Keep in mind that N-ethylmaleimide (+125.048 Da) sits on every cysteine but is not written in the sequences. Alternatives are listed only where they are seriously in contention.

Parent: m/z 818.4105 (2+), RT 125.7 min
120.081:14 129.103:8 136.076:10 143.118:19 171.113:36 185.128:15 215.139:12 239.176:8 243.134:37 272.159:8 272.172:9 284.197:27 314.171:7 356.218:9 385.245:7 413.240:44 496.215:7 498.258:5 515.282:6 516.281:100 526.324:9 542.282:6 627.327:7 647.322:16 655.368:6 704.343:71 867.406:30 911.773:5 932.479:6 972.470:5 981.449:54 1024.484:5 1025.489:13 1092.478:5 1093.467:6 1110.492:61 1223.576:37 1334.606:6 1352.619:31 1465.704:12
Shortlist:
1. AVIELENYGMPFSR[Label:13C(6)15N(4)]: confident, 99%
Elemental formula: C67[13C]6H112N14[15N]4O22S
Calculated monoisotopic mass: 1634.8002 Da
Mass error: +3.8 ppm
Backbone bonds with an ion: 11 of 13
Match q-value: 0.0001
Protein's organism: Drosophila melanogaster
Residues whose order the peaks leave open: A1-V2, P11-F12
Labelled peaks: y4 at 516.281; y6 at 704.343; y9 at 1110.492; y8 at 981.449; b4 at 413.240; internal IE at 243.134; y10 at 1223.576; b2 at 171.113; y11 at 1352.619; y7 at 867.406; b3 at 284.197; a2 at 143.118; y5 at 647.322; y1 at 185.128; Imm-F at 120.081; internal IE-CO at 215.139; y12 at 1465.704; Imm-Y at 136.076; internal IEL at 356.218; b5 at 526.324; y2 at 272.159; a4 at 385.245; y11-H2O at 1334.606; b6 at 655.368; y9-NH3 at 1093.467; b8 at 932.479; y9-H2O at 1092.478; b9-NH3 at 972.470

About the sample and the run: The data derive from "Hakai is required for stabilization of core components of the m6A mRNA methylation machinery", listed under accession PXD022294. Taxon: Drosophila melanogaster. Enzymatic digestion was performed using trypsin. Instrument = Q Exactive Plus; fragmentation = HCD.